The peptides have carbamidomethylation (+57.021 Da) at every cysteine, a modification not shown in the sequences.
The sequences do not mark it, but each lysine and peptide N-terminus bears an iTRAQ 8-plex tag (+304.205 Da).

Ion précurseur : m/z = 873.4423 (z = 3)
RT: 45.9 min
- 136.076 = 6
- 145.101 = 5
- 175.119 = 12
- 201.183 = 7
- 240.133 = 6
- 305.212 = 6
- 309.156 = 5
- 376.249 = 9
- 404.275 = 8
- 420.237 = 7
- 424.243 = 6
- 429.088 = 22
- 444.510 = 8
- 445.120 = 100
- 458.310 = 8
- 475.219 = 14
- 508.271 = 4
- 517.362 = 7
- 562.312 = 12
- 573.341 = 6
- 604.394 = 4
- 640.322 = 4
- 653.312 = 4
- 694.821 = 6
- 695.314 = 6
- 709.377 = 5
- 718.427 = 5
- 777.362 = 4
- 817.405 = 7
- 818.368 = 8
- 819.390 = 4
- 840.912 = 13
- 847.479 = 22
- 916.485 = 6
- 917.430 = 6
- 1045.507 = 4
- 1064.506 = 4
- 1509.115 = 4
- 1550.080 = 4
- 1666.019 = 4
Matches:
1. VLSNEPAASAAEEEVEDDALVR (confidence 0.99)
Modified residues: only the fixed ones | Calculated monoisotopic mass: 2617.3026 Da | Precursor mass error: +1.0 ppm | Intensity explained: 26% | Backbone bonds with an ion: 11 of 21
Fragment assignments: {"175.119": "y1", "458.310": "y4", "573.341": "y5", "817.405": "y7", "916.485": "y8", "1045.507": "y9", "404.275": "b1", "517.362": "b2", "604.394": "b3", "718.427": "b4", "847.479": "b5", "240.133": "internal-PAA", "305.212": "whole tag"}

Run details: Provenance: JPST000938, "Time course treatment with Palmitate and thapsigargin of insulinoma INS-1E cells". The sample was sourced from Rattus rattus. Proteolysis was carried out with trypsin. For these measurements the instrument was LTQ Orbitrap Velos and fragmentation was done by HCD.